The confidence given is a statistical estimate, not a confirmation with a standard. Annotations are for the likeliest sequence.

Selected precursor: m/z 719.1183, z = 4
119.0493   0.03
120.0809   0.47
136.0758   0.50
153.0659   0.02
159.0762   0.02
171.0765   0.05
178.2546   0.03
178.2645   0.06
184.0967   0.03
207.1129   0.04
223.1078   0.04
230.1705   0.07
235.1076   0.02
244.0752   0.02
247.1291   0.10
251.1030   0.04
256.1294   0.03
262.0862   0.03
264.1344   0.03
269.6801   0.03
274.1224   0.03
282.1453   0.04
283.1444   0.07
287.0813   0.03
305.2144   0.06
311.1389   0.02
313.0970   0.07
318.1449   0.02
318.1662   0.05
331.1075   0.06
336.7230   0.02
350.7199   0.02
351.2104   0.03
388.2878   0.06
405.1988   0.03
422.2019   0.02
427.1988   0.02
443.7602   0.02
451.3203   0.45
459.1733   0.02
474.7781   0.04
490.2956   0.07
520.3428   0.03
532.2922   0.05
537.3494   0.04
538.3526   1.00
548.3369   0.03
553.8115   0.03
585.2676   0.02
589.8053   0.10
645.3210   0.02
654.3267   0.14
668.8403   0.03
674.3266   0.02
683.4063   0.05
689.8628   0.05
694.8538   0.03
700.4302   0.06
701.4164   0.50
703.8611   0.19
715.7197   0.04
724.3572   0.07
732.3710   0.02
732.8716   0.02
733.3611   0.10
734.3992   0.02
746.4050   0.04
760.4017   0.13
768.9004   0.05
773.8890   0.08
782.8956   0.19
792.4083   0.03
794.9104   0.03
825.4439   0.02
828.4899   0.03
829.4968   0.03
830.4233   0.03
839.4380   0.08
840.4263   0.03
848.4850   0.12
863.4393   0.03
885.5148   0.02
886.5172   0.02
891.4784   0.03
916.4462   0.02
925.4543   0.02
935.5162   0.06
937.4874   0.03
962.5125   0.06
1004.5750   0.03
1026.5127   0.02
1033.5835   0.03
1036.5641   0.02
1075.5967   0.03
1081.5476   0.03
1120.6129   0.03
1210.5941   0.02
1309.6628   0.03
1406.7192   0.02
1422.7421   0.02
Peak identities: 451.3203 y1 +K[+304.2071] | 538.3526 y2 +S | 269.6801 y2++ | 701.4164 y3 +Y | 351.2104 y3++ | 848.4850 y4 +F | 935.5162 y5 +S | 1036.5641 y6 +T | 159.0762 b2 +TG | 256.1294 b3 +P | 553.8115 b8++ | 668.8403 b10++ +DD | 733.3611 b11++ +E | 782.8956 b12++ +V | 839.4380 b13++ +I | 520.3428 y2-H2O | 683.4063 y3-H2O | 422.2019 b5-H2O | 585.2676 b6-H2O | 724.3572 b11-H2O++ | 773.8890 b12-H2O++ | 207.1129 int(YA-CO) | 223.1078 int(SY-CO) | 235.1076 int(YA) | 244.0752 int(C[+57.0215]T-H2O) | 251.1030 int(SY) | 262.0862 int(C[+57.0215]T) | 264.1344 int(PPS-H2O) | 274.1224 int(IC[+57.0215]) | 282.1453 int(PPS) | 283.1444 int(FY-CO) | 311.1389 int(FY) | 459.1733 int(DDEV) | 548.3369 int(K[+304.2071]D) | 734.3992 int(AK[+304.2071]DD) | 792.4083 int(K[+304.2071]DDE) | 120.0809 immonium F | 136.0758 immonium Y | 305.2144 whole tag
Shortlist:
- TGPPSYAK[+304.2071]DDEVIC[+57.0215]TSFYSK[+304.2071] (prob. 99%)
Precursor mass error: -0.3 ppm
Matched intensity: 64%
Backbone bonds with an ion: 13 of 19
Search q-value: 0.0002
Taxon: Mus musculus
Observed mass: 2872.444 Da
Order taken from the database: T1-G2, P4-K8

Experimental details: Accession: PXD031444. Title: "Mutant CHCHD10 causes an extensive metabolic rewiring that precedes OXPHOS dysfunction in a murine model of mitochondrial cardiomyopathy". The sample was prepared from Mus musculus. Conditions of this sample: material: heart. Protease for the digest: trypsin. These are HCD spectra acquired on Orbitrap Fusion Lumos.